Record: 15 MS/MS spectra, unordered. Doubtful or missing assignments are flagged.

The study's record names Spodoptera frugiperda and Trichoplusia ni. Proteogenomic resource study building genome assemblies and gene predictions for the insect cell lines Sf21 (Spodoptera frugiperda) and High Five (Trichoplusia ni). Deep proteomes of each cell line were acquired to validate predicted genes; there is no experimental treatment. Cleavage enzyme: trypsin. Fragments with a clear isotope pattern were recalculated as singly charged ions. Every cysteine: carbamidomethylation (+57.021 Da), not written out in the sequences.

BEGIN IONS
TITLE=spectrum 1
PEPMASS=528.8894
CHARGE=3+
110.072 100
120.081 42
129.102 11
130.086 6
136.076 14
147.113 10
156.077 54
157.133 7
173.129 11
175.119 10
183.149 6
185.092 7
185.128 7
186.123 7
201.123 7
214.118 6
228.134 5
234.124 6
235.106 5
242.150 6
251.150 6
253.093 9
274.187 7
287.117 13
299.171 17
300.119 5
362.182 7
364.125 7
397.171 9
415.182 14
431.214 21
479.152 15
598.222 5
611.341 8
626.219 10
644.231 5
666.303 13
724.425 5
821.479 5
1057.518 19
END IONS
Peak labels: 110.072 -> Imm-H, 120.081 -> Imm-F, 156.077 -> y1+, 251.150 -> int. HL, 253.093 -> int. DH, 287.117 -> y2+, 364.125 -> b3-H2O+, 479.152 -> b4-H2O+, 626.219 -> b5-H2O+, 644.231 -> b5+, 666.303 -> y5+
Call: EDHDFFQHLEMH (highly likely)
Precursor mass error: +0.0 ppm
Measured neutral mass: 1583.646 Da

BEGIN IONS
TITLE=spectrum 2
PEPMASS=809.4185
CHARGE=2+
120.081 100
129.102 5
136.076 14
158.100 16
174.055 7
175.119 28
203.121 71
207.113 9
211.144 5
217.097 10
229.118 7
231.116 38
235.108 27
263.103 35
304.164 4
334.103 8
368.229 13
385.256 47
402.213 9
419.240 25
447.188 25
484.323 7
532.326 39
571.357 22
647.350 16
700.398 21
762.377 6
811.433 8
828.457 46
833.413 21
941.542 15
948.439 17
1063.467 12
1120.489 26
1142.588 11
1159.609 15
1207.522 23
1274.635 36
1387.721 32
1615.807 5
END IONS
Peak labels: 175.119 -> y1+, 203.121 -> a2+, 211.144 -> int. PI, 229.118 -> int. LD, 231.116 -> b2+, 334.103 -> int. DW(diox), 368.229 -> y3-NH3+, 385.256 -> y3+, 447.188 -> int. LDW(diox), 484.323 -> y4+, 571.357 -> y5+, 700.398 -> y6+, 811.433 -> y7-NH3+, 828.457 -> y7+, 941.542 -> y8+, 1142.588 -> y9-NH3+, 1159.609 -> y9+, 1274.635 -> y10+, 1387.721 -> y11+
Call: MVLDW(diox)IQESVPIR (highly likely)
Precursor mass error: -0.5 ppm
Measured neutral mass: 1616.822 Da

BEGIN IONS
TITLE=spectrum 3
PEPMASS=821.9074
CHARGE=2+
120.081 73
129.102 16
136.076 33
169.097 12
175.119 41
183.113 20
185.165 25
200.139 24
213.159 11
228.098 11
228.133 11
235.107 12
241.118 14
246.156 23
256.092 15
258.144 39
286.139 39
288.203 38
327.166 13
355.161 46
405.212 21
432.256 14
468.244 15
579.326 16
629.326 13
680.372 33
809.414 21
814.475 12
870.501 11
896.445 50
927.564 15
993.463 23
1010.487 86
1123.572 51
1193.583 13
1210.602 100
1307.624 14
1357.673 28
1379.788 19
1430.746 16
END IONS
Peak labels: 120.081 -> Imm-F, 175.119 -> y1+, 200.139 -> int. LN-CO, 228.133 -> int. LN, 235.107 -> int. FS, 258.144 -> a3+, 286.139 -> b3+, 288.203 -> y2+, 405.212 -> y7++, 432.256 -> y4+, 579.326 -> y5+, 680.372 -> y6+, 809.414 -> y7+, 896.445 -> y8+, 993.463 -> y9-NH3+, 1010.487 -> y9+, 1123.572 -> y10+, 1193.583 -> y11-NH3+, 1210.602 -> y11+, 1357.673 -> y12+
Call: N(deam)GLFSLNSETFSGLR (highly likely)
Precursor mass error: +0.2 ppm
Measured neutral mass: 1641.800 Da

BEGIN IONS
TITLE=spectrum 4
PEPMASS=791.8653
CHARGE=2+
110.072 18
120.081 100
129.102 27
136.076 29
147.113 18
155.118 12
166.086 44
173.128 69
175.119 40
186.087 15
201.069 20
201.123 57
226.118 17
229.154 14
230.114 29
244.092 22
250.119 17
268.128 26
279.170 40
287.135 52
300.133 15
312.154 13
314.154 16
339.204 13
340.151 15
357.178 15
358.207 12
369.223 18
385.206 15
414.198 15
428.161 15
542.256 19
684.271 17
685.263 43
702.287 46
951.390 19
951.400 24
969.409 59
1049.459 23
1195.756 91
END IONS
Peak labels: 120.081 -> Imm-F, 166.086 -> y1+, 244.092 -> b2+, 279.170 -> y2+, 340.151 -> b3-NH3+, 357.178 -> b3+, 385.206 -> int. PSTV, 414.198 -> b4+, 542.256 -> b5+, 684.271 -> b6-H2O+, 685.263 -> b6-NH3+, 702.287 -> b6+, 969.409 -> b9-H2O+
Call: QDLGQCPSTVMSLF (almost certain)
Precursor mass error: -0.4 ppm
Measured neutral mass: 1581.716 Da

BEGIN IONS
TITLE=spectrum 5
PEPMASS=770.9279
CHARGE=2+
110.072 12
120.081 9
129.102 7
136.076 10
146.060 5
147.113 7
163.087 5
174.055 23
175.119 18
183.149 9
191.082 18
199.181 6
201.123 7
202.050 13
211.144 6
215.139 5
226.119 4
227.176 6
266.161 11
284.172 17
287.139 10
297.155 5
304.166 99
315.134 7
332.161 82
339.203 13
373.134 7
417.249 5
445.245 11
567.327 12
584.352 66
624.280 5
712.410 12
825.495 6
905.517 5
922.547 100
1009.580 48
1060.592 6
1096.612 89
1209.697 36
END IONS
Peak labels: 175.119 -> y1+, 183.149 -> int. PL-CO, 191.082 -> a1+, 199.181 -> int. LL-CO, 201.123 -> int. LS, 211.144 -> int. PL, 226.119 -> int. QP, 227.176 -> int. LL, 297.155 -> int. PQA, 304.166 -> a2+, 332.161 -> b2+, 339.203 -> int. PLQ, 417.249 -> a3+, 445.245 -> b3+, 567.327 -> y5-NH3+, 584.352 -> y5+, 712.410 -> y6+, 825.495 -> y7+, 905.517 -> y8-NH3+, 922.547 -> y8+, 1009.580 -> y9+, 1096.612 -> y10+, 1209.697 -> y11+
Call: W(diox)LLSSPLQPQALR (highly likely)
Precursor mass error: +0.2 ppm
Measured neutral mass: 1539.841 Da

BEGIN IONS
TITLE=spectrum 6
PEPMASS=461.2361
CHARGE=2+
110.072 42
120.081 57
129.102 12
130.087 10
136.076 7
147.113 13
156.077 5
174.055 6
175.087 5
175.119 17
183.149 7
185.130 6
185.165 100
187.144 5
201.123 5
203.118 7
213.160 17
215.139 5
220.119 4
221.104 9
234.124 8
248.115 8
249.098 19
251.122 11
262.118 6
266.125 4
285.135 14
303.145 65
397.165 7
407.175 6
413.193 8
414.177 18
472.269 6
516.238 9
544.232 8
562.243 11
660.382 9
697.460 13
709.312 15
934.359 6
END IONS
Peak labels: 110.072 -> Imm-H, 120.081 -> Imm-F, 185.165 -> a2+, 213.160 -> b2+, 266.125 -> int. QH, 285.135 -> y2-H2O+, 303.145 -> y2+, 397.165 -> int. MQH, 407.175 -> int. FMQ, 413.193 -> y3-H2O+, 414.177 -> y3-NH3+, 544.232 -> y4-H2O+, 562.243 -> y4+, 709.312 -> y5+
Call: LVFMQHF (highly likely)
Precursor mass error: -0.2 ppm
Measured neutral mass: 920.458 Da

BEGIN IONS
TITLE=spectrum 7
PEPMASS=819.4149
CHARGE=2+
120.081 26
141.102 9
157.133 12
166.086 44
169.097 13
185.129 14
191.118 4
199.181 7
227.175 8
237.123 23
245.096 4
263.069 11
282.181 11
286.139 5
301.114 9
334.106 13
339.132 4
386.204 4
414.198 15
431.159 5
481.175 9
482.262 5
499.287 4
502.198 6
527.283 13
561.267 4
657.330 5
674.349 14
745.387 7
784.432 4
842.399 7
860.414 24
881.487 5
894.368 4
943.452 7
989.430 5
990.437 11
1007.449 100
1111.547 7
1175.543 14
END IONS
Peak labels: 120.081 -> Imm-F, 141.102 -> int. PA-CO, 157.133 -> int. AL-CO, 166.086 -> y1+, 169.097 -> int. PA, 185.129 -> int. AL, 199.181 -> int. LL-CO, 227.175 -> int. LL, 237.123 -> y2+, 245.096 -> int. M(ox)P, 263.069 -> int. DM(ox), 282.181 -> int. PAL, 286.139 -> b3+, 301.114 -> int. GDQ, 334.106 -> int. ADM(ox), 386.204 -> a4+, 414.198 -> b4+, 431.159 -> int. ADM(ox)P, 481.175 -> int. FADM(ox), 499.287 -> a5+, 527.283 -> b5+, 657.330 -> b6-NH3+, 674.349 -> b6+, 745.387 -> b7+, 842.399 -> b8-H2O+, 860.414 -> b8+, 943.452 -> b9-CH4SO+, 989.430 -> b9-H2O+, 1007.449 -> b9+, 1111.547 -> y10+, 1175.543 -> b11+
Call: IGDQLFADM(ox)PALLAF (almost certain)
Precursor mass error: -1.1 ppm
Measured neutral mass: 1636.815 Da

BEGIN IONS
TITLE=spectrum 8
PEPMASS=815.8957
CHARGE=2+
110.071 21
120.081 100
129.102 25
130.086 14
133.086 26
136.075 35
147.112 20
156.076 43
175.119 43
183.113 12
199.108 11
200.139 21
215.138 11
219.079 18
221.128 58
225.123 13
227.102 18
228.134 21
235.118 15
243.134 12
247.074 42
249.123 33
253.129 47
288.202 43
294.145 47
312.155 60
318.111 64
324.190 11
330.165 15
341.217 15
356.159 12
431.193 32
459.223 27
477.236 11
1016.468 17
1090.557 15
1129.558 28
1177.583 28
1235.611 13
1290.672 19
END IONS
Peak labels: 120.081 -> Imm-F, 136.075 -> Imm-Y, 175.119 -> y1+, 219.079 -> a2+, 247.074 -> b2+, 288.202 -> y2+, 312.155 -> int. LDT-H2O, 318.111 -> b3+, 330.165 -> int. LDT, 431.193 -> b4+, 477.236 -> int. LDTF, 1016.468 -> y8+, 1129.558 -> y9+
Call: (fo)-SMALALDTFYSDLR (more likely than not); else S(fo)MALALDTFYSDLR (less likely)
The doubt is over which residue is modified.
Measured neutral mass: 1629.777 Da

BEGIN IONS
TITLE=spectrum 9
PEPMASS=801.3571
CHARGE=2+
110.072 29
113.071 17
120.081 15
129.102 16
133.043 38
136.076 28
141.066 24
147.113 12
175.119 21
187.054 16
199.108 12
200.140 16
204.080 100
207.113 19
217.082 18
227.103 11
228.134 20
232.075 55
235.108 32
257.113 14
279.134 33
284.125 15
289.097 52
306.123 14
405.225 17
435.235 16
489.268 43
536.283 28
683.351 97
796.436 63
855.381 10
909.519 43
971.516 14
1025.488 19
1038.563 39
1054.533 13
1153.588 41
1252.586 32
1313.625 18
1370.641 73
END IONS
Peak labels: 120.081 -> Imm-F, 133.043 -> a1+, 136.076 -> Imm-Y, 204.080 -> a2+, 232.075 -> b2+, 279.134 -> y2+, 289.097 -> b3+, 405.225 -> int. FTR, 435.235 -> y3+, 536.283 -> y4+, 683.351 -> y5+, 796.436 -> y6+, 909.519 -> y7+, 1038.563 -> y8+, 1153.588 -> y9+, 1313.625 -> y10+, 1370.641 -> y11+
Call: CAGCDELIFTRPY (almost certain)
Precursor mass error: -1.1 ppm
Measured neutral mass: 1600.700 Da

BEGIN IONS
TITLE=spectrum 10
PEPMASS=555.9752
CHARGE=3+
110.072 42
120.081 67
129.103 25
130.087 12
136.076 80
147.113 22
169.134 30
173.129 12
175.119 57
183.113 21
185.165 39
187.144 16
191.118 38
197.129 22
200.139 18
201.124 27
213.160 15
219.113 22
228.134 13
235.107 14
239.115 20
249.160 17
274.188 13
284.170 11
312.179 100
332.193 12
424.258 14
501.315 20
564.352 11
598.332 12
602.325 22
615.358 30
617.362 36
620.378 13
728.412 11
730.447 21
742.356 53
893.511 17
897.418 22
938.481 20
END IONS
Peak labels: 110.072 -> Imm-H, 175.119 -> y1+, 185.165 -> a2+, 213.160 -> b2+, 274.188 -> y2+, 501.315 -> y4+, 564.352 -> b5+, 598.332 -> y5-NH3+, 615.358 -> y5+, 938.481 -> b9+
Call: LVTHLMGADLNNIVR (almost certain)
Precursor mass error: +0.3 ppm
Measured neutral mass: 1664.904 Da

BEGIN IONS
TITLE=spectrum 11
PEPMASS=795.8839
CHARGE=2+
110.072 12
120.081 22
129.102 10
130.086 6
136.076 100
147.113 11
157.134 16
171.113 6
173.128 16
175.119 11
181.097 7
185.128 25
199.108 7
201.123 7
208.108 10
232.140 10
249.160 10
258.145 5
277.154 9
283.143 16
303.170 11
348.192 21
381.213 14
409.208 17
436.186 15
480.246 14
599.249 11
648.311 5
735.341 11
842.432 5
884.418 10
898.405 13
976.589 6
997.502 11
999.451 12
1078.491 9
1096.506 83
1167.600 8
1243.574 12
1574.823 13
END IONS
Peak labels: 120.081 -> Imm-F, 136.076 -> Imm-Y, 157.134 -> a2+, 171.113 -> int. PT-CO, 175.119 -> y1+, 181.097 -> int. PT-H2O, 185.128 -> b2+, 199.108 -> int. PT, 232.140 -> y2+, 249.160 -> int. LY-CO, 277.154 -> int. LY, 348.192 -> b3+, 648.311 -> y5+, 735.341 -> y6+, 898.405 -> y7+, 999.451 -> y8+, 1078.491 -> y9-H2O+, 1096.506 -> y9+, 1243.574 -> y10+
Call: ALYFPTYSTWEGR (almost certain)
Precursor mass error: +1.1 ppm
Measured neutral mass: 1589.753 Da

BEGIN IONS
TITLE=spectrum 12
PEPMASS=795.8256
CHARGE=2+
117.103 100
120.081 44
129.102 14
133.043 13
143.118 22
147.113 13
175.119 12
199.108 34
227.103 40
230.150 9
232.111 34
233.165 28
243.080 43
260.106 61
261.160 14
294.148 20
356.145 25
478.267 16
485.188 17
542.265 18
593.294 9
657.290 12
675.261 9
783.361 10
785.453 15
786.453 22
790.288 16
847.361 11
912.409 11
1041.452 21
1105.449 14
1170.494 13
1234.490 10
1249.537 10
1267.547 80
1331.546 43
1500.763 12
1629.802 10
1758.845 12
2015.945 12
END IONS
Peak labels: 120.081 -> Imm-F, 129.102 -> y1-H2O+, 133.043 -> Imm-C(cam), 147.113 -> y1+, 230.150 -> y2-CH4SO+, 232.111 -> a2+, 260.106 -> b2+, 294.148 -> y2+, 356.145 -> int. PEE, 478.267 -> y4-CH4SO+, 485.188 -> int. PEEE, 542.265 -> y4+, 593.294 -> y5-CH4SO+, 657.290 -> y5+, 675.261 -> int. PEEEW(kyn), 783.361 -> y6-CH4SO+, 790.288 -> int. PEEEW(kyn)D, 847.361 -> y6+, 912.409 -> y7-CH4SO+, 1041.452 -> y8-CH4SO+, 1105.449 -> y8+, 1170.494 -> y9-CH4SO+, 1234.490 -> y9+, 1267.547 -> y10-CH4SO+, 1331.546 -> y10+
Call: VCPEEEW(kyn)DTFM(ox)K (highly likely)
Precursor mass error: -0.7 ppm
Species: Spodoptera frugiperda
Measured neutral mass: 1589.637 Da

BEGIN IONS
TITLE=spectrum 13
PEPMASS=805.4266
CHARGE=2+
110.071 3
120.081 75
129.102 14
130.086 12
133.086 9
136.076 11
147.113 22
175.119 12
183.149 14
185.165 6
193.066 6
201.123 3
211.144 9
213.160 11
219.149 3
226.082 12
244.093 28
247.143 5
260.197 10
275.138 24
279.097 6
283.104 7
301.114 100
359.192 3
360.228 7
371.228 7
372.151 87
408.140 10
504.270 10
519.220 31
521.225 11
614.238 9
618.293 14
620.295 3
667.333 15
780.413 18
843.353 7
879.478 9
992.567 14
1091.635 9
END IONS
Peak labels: 120.081 -> Imm-F, 129.102 -> y1-H2O+, 130.086 -> y1-NH3+, 136.076 -> Imm-Y, 147.113 -> y1+, 185.165 -> int. VL-CO, 213.160 -> int. VL, 219.149 -> int. FV-CO, 226.082 -> b3-H2O+, 244.093 -> b3+, 247.143 -> int. FV, 260.197 -> y2+, 279.097 -> int. YD, 283.104 -> b4-H2O+, 301.114 -> b4+, 360.228 -> int. FVL, 371.228 -> y3-H2O+, 372.151 -> b5+, 408.140 -> int. YDE, 504.270 -> y4+, 519.220 -> b6+, 521.225 -> int. LYDE, 618.293 -> b7+, 667.333 -> y5+, 780.413 -> y6+, 879.478 -> y7+, 992.567 -> y8+, 1091.635 -> y9+
Call: (fo)-GTGGAFVLVLYDEIK (highly likely)
Precursor mass error: -0.8 ppm
Measured neutral mass: 1608.839 Da

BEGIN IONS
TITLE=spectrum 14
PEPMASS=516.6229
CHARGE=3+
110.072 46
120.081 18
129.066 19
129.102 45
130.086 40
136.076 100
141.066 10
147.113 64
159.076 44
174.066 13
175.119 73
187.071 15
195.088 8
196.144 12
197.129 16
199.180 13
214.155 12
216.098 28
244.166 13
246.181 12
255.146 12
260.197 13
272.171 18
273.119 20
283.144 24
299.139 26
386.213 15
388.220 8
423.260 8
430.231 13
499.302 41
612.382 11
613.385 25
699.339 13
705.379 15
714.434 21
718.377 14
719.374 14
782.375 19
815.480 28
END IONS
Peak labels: 110.072 -> Imm-H, 129.102 -> y1-H2O+, 130.086 -> y1-NH3+, 147.113 -> y1+, 214.155 -> a2+, 246.181 -> y2+
Call: QLVAAGHEQSPAIVK (about even)
Measured neutral mass: 1546.847 Da

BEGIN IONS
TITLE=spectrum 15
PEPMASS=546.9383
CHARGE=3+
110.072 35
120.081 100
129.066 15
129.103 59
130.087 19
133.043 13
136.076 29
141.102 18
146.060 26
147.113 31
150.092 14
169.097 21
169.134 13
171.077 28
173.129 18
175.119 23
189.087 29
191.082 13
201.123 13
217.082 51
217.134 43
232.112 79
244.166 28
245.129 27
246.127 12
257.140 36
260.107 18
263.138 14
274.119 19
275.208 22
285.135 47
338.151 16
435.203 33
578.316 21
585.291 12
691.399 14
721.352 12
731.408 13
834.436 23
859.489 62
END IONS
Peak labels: 120.081 -> Imm-F, 129.103 -> y1-H2O+, 130.087 -> y1-NH3+, 147.113 -> y1+, 189.087 -> a2+, 217.082 -> b2+, 275.208 -> y2+, 435.203 -> int. PFW(kyn), 578.316 -> y5+, 585.291 -> int. PALTSD, 691.399 -> y6+, 859.489 -> y8+
Call: TDEPFW(kyn)PALTSDKK (less likely)
Measured neutral mass: 1637.793 Da